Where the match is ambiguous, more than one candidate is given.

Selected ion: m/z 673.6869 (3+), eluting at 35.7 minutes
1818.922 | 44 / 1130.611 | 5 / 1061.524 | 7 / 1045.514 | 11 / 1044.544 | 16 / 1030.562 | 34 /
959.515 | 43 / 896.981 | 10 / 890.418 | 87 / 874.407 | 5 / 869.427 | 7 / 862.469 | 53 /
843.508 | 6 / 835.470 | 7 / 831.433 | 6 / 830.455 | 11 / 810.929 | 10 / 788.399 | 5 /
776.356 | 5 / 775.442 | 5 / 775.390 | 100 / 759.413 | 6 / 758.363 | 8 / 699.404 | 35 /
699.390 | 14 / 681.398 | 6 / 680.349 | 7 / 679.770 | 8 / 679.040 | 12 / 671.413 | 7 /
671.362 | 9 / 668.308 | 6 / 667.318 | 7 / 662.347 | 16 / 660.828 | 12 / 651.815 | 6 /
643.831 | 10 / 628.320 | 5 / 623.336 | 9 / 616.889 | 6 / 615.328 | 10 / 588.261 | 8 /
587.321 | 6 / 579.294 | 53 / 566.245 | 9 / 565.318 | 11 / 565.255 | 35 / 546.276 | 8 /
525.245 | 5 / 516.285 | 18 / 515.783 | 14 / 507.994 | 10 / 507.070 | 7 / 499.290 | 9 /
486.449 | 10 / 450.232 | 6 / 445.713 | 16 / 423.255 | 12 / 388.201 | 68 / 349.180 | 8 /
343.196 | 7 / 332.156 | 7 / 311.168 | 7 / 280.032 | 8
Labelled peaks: y4+ 450.232 | y5+ +D 565.255 | y7+ +PL 775.390 | y7++ 388.201 | y8+ +D 890.418 | y8++ 445.713 | y11++ +PAV 579.294 | y12++ +Y 660.828 | y17+ 1818.922 | b7+ 699.404 | b8+ +Y 862.469 | b9+ +P 959.515 | b10+ +A 1030.562 | b10++ 515.783 | b11++ +V 565.318 | b13++ +DP 671.362 | y7-NH3+ 758.363 | y12-H2O++ 651.815 | b7-H2O+ 681.398 | b13-H2O++ 662.347 | a7+ 671.413 | b10++ M+1 516.285
Leading candidate: SIAEKGIYPAVDPLDSTSR
Confidence: 99%
Formula: C88H143N23O31
Calculated mass: 2018.0320 Da
Bonds covered: 10 of 18
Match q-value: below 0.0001
Protein match: ATP synthase subunit beta (atpD, Q57B88)
Residues: 381-399
Protein's organism: Brucella abortus
Measured neutral mass: 2018.039 Da
Order not shown by the fragments: S1-I2, A3-I7, S16-R19

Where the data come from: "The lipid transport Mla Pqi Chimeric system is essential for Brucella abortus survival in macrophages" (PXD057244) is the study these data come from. The sample was obtained from Brucella abortus. Conditions of this sample: material: cell lysate; extract: Strep-tag affinity pull-down of MpcA (MagStrep XT beads). Enzyme used for proteolysis: trypsin. What were the spectra measured on? timsTOF Pro.